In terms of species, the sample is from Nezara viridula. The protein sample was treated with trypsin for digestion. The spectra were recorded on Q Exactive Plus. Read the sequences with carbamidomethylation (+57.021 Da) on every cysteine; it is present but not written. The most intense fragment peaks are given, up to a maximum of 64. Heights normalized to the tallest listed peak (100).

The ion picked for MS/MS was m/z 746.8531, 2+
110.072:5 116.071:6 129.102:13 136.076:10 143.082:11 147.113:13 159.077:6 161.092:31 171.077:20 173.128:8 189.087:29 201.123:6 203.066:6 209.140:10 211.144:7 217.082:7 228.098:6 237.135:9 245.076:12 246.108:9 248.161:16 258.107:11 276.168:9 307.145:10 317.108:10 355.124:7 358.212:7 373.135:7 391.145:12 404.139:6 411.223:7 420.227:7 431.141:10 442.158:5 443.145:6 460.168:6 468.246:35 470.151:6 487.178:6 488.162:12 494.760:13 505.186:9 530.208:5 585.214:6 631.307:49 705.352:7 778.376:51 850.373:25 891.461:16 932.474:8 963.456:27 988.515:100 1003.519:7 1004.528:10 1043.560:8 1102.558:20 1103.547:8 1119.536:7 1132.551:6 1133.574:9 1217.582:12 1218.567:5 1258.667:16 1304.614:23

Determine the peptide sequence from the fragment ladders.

Precursor (2+) at m/z 746.8531: neutral mass 1491.692 Da.

Stepping through the y ions from the C-terminus, beginning from water plus a proton (19.018):
y1 147.113: +128.095 = K
y2 248.161: +101.048 = T
y3 411.223: +163.062 = Y
y4 468.246: +57.023 = G
y5 631.307: +163.061 = Y
y6 778.376: +147.069 = F
y7 891.461: +113.085 = L/I
y8 988.515: +97.054 = P
y9 1102.558: +114.043 = N
y10 1217.582: +115.024 = D
y11 1304.614: +87.032 = S
From the last y ion to the whole peptide (MH+): 188.08 = a mass that would fit S + T

b ions: N-terminus first, starting mass one proton (1.007):
b2 189.087: +188.080 = a mass that would fit G + M, or S + T
b4 391.145: +202.058 = a mass that would fit A + M, or D + S
b5 505.186: +114.041 = N

Putting the steps together: [188.080]SDNPLFYGYTK. This is not a full sequence. Read L as L or I.

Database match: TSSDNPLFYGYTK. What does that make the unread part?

Gap 188.080 -> TS (188.080)
Total: 1491.688 Da calculated, 1491.692 Da from the precursor.

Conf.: 0.99
Explained peaks:
  129.102 y1-H2O
  136.076 immonium Y
  147.113 y1
  161.092 a2
  171.077 b2-H2O
  189.087 b2
  203.066 SD internal
  211.144 PL internal
  248.161 y2
  258.107 b3-H2O
  317.108 SDN internal
  358.212 PLF internal
  373.135 b4-H2O
  391.145 b4
  404.139 SSDN internal
  411.223 y3
  468.246 y4
  487.178 b5-H2O
  488.162 b5-NH3
  494.760 y8^2+
  505.186 b5
  585.214 b6-NH3
  631.307 y5
  778.376 y6
  891.461 y7
  988.515 y8
  1102.558 y9
  1217.582 y10
  1304.614 y11
Looks chimeric with: DEEGVIACLDDTR (2+, m/z 746.83): b2 245.076, y2 276.168, b4 431.141, b5 530.208, y7 850.373, y8 963.456